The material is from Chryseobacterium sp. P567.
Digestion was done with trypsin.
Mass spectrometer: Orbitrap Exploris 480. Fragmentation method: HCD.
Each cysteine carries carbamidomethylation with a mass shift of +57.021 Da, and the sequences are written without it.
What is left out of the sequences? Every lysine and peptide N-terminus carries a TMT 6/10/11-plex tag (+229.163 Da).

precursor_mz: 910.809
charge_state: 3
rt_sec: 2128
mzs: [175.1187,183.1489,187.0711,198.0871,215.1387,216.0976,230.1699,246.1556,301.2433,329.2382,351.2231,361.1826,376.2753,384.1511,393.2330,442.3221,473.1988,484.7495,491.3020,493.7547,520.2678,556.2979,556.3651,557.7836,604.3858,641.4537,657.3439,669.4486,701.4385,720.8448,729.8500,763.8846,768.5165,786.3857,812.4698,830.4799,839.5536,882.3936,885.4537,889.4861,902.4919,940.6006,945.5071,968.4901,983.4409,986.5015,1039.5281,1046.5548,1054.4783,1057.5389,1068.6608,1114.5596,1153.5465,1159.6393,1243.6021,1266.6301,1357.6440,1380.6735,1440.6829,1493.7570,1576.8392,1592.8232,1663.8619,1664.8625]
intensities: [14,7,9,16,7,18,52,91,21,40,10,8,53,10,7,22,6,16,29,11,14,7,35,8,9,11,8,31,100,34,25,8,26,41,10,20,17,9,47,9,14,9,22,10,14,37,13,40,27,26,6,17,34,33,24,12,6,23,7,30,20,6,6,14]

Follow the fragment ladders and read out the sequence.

Neutral mass 2729.405 Da (precursor m/z 910.809, 3+).

y ions, from the C-terminus, starting at water plus a proton (19.018):
y1 376.2753: +357.2575 = K(+229.16)
y2 491.3020: +115.0267 = D
y3 604.3858: +113.0838 = L/I
y4 701.4385: +97.0527 = P
y5 830.4799: +129.0414 = E
y6 945.5071: +115.0272 = D
y7 1046.5548: +101.0477 = T
y8 1159.6393: +113.0845 = L/I
Remainder from the last y ion to MH+: 1570.77 = unidentified residues

For the b series, read from the N-terminus and start from a proton (1.007):
b1 393.2330: +392.2257 = Y with the terminal +229.16
b2 556.2979: +163.0649 = Y
b3 657.3439: +101.0460 = T
b4 786.3857: +129.0418 = E
b5 885.4537: +99.0680 = V
b6 986.5015: +101.0478 = T
b7 1057.5389: +71.0374 = A
b8 1114.5596: +57.0207 = G
b9 1243.6021: +129.0425 = E
b10 1357.6440: +114.0419 = N

b 1357.6440 plus y 1159.6393 differs from the neutral mass plus two protons by 214.14 = perhaps L/I + T (order unknown)

These singly charged ions give only part of the sequence: YYTEVTAGEN<214.14>LTDEPLDK. L is written for L/I.

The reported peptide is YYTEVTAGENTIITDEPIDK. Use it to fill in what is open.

The gap of 214.14 is TI, calculated 214.132.
Total: 2729.405 Da calculated, 2729.405 Da from the precursor.

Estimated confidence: secure
Peak identities:
ion	m/z
internal GE	187.0711
internal NT-H2O	198.0871
internal TI	215.1387
internal NT	216.0976
intact tag	230.1699
y2(2+)	246.1556
y4(2+)	351.2231
y1	376.2753
b1	393.2330
y2	491.3020
b2	556.2979
y3	604.3858
b3	657.3439
y4	701.4385
b4	786.3857
y5-H2O	812.4698
y5	830.4799
b5	885.4537
y6	945.5071
b6-H2O	968.4901
b6	986.5015
b7-H2O	1039.5281
y7	1046.5548
b7	1057.5389
b8	1114.5596
y8	1159.6393
b9	1243.6021
b10	1357.6440
b11-H2O	1440.6829